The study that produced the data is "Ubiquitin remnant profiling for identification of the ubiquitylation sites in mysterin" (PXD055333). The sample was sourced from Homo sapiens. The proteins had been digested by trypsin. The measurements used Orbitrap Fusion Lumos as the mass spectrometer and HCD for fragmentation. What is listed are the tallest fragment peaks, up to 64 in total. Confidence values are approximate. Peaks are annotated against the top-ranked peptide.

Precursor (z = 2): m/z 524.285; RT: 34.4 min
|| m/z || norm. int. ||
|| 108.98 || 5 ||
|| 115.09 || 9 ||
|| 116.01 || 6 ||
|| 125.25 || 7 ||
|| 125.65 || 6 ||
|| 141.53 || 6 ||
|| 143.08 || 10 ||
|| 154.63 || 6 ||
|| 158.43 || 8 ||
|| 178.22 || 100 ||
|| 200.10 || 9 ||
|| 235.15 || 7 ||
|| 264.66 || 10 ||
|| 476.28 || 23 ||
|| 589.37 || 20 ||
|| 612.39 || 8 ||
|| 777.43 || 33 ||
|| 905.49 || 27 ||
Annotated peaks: y6 (777.43); y8 (905.49); y3 (476.28); y4 (589.37); b2 (143.08); a2 (115.09); b3 (200.10)
Leading candidate: AAGAGMISK[GG]K (0.90) or AAGAGMISKK[GG] (0.05)
The fragments leave the site open.
Chemical formula: C43H78N14O14S; Calculated mass: 1046.5543 Da; Explained intensity: 44%; Bond coverage: 5 of 9; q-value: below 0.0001; From protein: 60S ribosomal export protein NMD3 (NMD3, Q96D46); Organism: Homo sapiens; Precursor neutral mass: 1046.555 Da